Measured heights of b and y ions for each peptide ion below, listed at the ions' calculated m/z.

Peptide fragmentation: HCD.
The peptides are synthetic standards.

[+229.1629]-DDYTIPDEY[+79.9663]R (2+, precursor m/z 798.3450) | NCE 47
  175.119: 48.0 [y1]
  345.197: 29.0 [b1]
  418.149: 39.0 [y2]
  460.224: 100.0 [b2]
  547.191: 33.0 [y3]
  623.287: 35.0 [b3]
  724.335: 26.0 [b4]
  759.271: 16.0 [y5]
  837.419: 3.0 [b5]
  872.355: 3.0 [y6]
  1136.466: 2.0 [y8]

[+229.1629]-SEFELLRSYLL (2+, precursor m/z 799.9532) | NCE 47
  132.102: 3.0 [y1]
  245.186: 8.0 [y2]
  317.202: 24.0 [b1]
  446.245: 48.0 [b2]
  552.816: 6.0 [b7++]
  593.313: 35.0 [b3]
  596.332: 1.0 [b8++]
  651.382: 7.0 [y5]
  722.356: 100.0 [b4]
  764.466: 8.0 [y6]
  835.440: 41.0 [b5]
  877.551: 6.0 [y7]
  948.524: 7.0 [b6]
  1153.662: 4.0 [y9]
  1282.704: 2.0 [y10]

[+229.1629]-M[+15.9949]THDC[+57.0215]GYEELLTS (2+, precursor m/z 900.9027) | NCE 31
  207.098: 2.0 [y2]
  474.199: 4.0 [b6++]
  555.731: 8.0 [b7++]
  615.312: 2.0 [b3]
  620.252: 24.0 [b8++]
  684.773: 100.0 [b9++]
  730.339: 3.0 [b4]
  741.316: 41.0 [b10++]
  797.858: 5.0 [b11++]
  848.381: 1.0 [b12++]
  890.370: 1.0 [b5]
  947.391: 1.0 [b6]
  1110.455: 2.0 [b7]
  1239.497: 1.0 [b8]
  1368.540: 2.0 [b9]
  1481.624: 1.0 [b10]